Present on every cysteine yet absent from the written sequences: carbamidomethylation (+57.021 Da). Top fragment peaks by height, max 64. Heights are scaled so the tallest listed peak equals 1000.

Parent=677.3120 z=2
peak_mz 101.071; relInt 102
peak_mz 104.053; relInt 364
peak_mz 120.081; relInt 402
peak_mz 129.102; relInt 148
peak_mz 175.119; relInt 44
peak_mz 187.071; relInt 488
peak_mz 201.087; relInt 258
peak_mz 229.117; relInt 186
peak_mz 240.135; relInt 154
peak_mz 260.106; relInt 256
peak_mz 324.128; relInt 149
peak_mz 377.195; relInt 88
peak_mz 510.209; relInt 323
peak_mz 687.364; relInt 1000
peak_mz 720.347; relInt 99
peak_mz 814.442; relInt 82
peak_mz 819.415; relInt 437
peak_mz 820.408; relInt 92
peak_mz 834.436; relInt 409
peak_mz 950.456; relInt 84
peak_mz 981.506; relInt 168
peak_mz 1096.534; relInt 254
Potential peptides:
1. ADHWPLVMQAEG (0.90)
PTMs: none | Chemical formula: C60H88N16O18S | Theoretical neutral mass: 1352.6183 Da | Error: -6.6 ppm | Share of listed intensity explained: 37% | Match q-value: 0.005 | Source protein: Heme iron utilization protein (PP_1358, Q88N58) | Taxon: Pseudomonas putida
Fragment matches: 101.071 is Q immonium; 104.053 is M immonium; 187.071 is b(2); 324.128 is b(3); 510.209 is b(4); 720.347 is b(6); 819.415 is b(7); 950.456 is b(8)
Another precursor seems to contribute: GSIDFFPAEGVSK [z=2] - 687.364 is y(7); 834.436 is y(8); 981.506 is y(9); 1096.534 is y(10)

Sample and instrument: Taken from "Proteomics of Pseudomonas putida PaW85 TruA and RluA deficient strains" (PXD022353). The sample derives from Pseudomonas putida KT2440. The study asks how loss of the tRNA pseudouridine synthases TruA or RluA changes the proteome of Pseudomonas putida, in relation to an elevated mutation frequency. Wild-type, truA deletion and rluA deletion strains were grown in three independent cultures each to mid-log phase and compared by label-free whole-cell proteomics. Sample conditions: strain: PaW85 (KT2440 isogenic); material: whole cells; genotype: truA deletion; medium: M9 glucose + casamino acids; time: mid-log phase. Digestion was done with trypsin. Data acquired on LTQ Orbitrap XL.